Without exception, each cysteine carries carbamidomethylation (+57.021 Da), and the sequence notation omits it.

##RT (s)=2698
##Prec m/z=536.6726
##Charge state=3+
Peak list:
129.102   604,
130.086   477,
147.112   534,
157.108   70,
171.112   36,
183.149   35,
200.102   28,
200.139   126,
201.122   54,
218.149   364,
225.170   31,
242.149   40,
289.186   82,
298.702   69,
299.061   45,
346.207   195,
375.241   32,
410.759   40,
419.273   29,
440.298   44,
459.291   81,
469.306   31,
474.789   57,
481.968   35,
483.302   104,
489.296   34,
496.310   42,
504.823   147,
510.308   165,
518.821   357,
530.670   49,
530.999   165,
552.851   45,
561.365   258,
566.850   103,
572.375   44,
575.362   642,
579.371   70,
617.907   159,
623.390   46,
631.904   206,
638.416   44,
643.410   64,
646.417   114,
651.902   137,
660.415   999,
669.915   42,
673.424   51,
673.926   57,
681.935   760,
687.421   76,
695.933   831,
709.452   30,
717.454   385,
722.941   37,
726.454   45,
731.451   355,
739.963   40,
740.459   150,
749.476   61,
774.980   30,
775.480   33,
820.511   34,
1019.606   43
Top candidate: RLAVRLGAQALLGAAK (prob. 0.99)
Modified residues: none | Formula: C71H130N24O18 | Precursor mass error: -2.2 ppm | Share of listed intensity explained: 74% | Protein: Pyrroline-5-carboxylate reductase 1, mitochondrial (PYCR1, P32322) | Taxon: Homo sapiens | Order not fixed by the main ion series: A3-V4, L6-A8
Peak identities: b13++ at 660.415 | b14++ at 695.933 | b11++ at 575.362 | y1-H2O at 129.102 | y1 at 147.112 | y1-NH3 at 130.086 | y2 at 218.149 | b10++ at 518.821 | b15++ at 731.451 | b12++ at 631.904 | y4 at 346.207 | b10-NH3++ at 510.308 | prec-NH3+++ at 530.999 | b13-NH3++ at 651.902 | y2-H2O at 200.139 | b9++ at 483.302 | b11-NH3++ at 566.850 | y3 at 289.186 | y5 at 459.291 | b14-NH3++ at 687.421 | b5-NH3 at 579.371 | b5++ at 298.702 | y7 at 643.410 | b7-NH3 at 749.476 | b9-NH3++ at 474.789 | y2-NH3 at 201.122 | prec-H2O+++ at 530.670 | b12-NH3++ at 623.390 | y15++ at 726.454 | b4 at 440.298 | y6 at 572.375 | b10-NH3 at 1019.606 | y14++ at 669.915 | b8-NH3++ at 410.759 | internal LGA at 242.149 | b15-NH3++ at 722.941 | internal AV at 171.112 | b8-NH3 at 820.511 | b7-NH3++ at 375.241 | b8++ at 419.273 | internal AQ at 200.102

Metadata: Origin (species): Homo sapiens. The proteins had been digested by trypsin. Which fragmentation method? HCD.